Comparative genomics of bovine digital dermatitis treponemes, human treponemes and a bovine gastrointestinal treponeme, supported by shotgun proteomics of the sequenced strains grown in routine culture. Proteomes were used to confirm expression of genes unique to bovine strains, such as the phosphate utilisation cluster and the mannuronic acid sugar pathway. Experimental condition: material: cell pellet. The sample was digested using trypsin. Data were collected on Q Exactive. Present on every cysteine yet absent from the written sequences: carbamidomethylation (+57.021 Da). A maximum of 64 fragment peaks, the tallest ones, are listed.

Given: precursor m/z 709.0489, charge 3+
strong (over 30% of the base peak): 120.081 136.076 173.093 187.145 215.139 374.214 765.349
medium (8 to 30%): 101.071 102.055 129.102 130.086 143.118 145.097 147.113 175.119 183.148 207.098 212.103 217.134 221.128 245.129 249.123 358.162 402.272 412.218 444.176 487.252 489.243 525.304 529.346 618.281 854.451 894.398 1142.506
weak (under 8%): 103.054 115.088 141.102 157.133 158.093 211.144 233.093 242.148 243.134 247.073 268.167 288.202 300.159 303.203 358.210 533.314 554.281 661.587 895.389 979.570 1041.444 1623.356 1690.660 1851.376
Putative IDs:
#1 TAALSVLPFLEEGYTMVGVK - 0.90
Modifications: none; Elemental formula: C98H157N21O29S; Calculated monoisotopic mass: 2124.1177 Da; Precursor neutral mass: 2124.125 Da; Residues whose order the peaks leave open: T1-A2, A3-E12, G13-T15, G18-V19
Ion assignments: immonium F = 120.081; b2 = 173.093; immonium Y = 136.076; a2 = 145.097; immonium E = 102.055; y1 = 147.113; y1-H2O = 129.102; y4 = 402.272; y1-NH3 = 130.086; y8 = 854.451; b6-H2O = 525.304; y3 = 303.203; y5 = 533.314